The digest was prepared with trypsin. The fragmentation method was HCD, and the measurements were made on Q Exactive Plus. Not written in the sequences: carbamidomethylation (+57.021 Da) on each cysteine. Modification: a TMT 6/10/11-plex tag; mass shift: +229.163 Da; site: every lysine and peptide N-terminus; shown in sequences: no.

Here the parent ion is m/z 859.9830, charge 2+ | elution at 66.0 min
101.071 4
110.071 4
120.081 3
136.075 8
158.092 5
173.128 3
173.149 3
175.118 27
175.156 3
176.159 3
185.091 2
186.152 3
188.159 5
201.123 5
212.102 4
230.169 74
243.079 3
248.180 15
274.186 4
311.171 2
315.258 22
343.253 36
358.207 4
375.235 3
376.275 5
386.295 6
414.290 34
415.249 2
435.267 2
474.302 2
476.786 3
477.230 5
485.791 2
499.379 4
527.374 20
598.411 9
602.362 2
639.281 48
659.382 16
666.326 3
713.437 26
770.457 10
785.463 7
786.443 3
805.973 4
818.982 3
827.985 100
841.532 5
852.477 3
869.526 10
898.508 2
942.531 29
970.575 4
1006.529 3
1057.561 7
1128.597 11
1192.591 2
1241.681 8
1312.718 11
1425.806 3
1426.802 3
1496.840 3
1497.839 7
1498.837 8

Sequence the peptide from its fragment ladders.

Converting the precursor at m/z 859.9830 (2+) to neutral mass gives 1717.951 Da.

The y ladder begins at 19.018 (water plus a proton) and is read from the C-terminus:
y1 175.118: +156.100 = R
y2 274.186: +99.068 = V
y3 375.235: +101.049 = T
y4 474.302: +99.067 = V
y5 602.362: +128.060 = Q
y 1006.529: +404.167 = an unread stretch
y 1192.591: +186.062 = a gap that could be W, or A + D, or E + G
The whole peptide (MH+) lies 526.37 above the last y ion, matching an unread stretch

b series read N-terminus first; origin at a proton (1.007):
b1 343.253: +342.246 = L/I with the terminal +229.16
b2 414.290: +71.037 = A
b3 527.374: +113.084 = L/I
b4 598.411: +71.037 = A
b5 713.437: +115.026 = D
b6 770.457: +57.020 = G
b7 869.526: +99.069 = V
b8 970.575: +101.049 = T

Given the precursor mass, the b ion at 970.575 and the y ion at 602.362 break bonds that are 147.03 apart: M(+15.99)

Peptide matched to the spectrum: LALADGVTM[Oxidation]QVTVR, computed mass 1717.960 Da. Telling L from I takes more than these masses.

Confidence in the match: 0.99
Matched peaks:
m/z 175.118: y1 +R
m/z 274.186: y2 +V
m/z 375.235: y3 +T
m/z 474.302: y4 +V
m/z 602.362: y5 +Q
m/z 1006.529: y9
m/z 1192.591: y11 +AD
m/z 343.253: b1 +L
m/z 414.290: b2 +A
m/z 527.374: b3 +L
m/z 598.411: b4 +A
m/z 713.437: b5 +D
m/z 770.457: b6 +G
m/z 869.526: b7 +V
m/z 970.575: b8 +T
m/z 158.092: y1-NH3
m/z 358.207: y3-NH3
m/z 786.443: y7-CH4SO
m/z 942.531: y9-CH4SO
m/z 1057.561: y10-CH4SO
m/z 1128.597: y11-CH4SO
m/z 1241.681: y12-CH4SO
m/z 1312.718: y13-CH4SO
m/z 315.258: a1
m/z 386.295: a2
m/z 499.379: a3
m/z 841.532: a7
m/z 827.985: p-CH4SO^2
m/z 101.071: immonium Q
m/z 230.169: cleaved tag